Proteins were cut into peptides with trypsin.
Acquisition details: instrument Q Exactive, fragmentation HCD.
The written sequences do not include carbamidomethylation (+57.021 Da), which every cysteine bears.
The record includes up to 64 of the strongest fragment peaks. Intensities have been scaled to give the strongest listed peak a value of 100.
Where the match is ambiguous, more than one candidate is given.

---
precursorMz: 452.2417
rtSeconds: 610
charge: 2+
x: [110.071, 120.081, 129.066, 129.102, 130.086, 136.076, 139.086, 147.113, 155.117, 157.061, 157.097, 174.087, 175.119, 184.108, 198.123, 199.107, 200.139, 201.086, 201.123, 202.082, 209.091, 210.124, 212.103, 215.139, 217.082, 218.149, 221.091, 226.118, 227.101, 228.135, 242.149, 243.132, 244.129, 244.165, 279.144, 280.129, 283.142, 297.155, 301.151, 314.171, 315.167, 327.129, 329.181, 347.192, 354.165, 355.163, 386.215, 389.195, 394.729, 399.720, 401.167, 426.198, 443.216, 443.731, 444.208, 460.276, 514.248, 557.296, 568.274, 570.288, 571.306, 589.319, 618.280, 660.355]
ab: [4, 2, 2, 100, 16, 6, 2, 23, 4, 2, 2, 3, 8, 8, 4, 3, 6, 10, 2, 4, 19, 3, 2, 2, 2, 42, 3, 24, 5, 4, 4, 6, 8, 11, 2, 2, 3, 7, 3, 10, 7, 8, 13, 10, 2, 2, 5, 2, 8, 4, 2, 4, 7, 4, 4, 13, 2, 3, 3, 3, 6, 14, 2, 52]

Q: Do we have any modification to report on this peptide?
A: No modification to report.

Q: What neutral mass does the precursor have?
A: A neutral mass of 902.469 Da follows from (m/z − 1.00728) × 2.

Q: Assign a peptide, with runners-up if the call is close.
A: DKAEIEAK, probability 0.99

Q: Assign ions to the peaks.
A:
mz,ion
129.102,y1-H2O
130.086,y1-NH3
147.113,y1
200.139,y2-H2O
201.086,int. AE
201.123,y2-NH3
215.139,int. EI-CO
218.149,y2
226.118,b2-H2O
227.101,b2-NH3
243.132,int. EI
244.129,b2
297.155,b3-H2O
314.171,int. AEI
315.167,b3
329.181,y3-H2O
347.192,y3
386.215,y7-NH3^2+
394.729,y7^2+
426.198,b4-H2O
443.216,int. AEIE
443.731,precursor-NH3^2+
444.208,b4
460.276,y4
557.296,b5
571.306,y5-H2O
589.319,y5
660.355,y6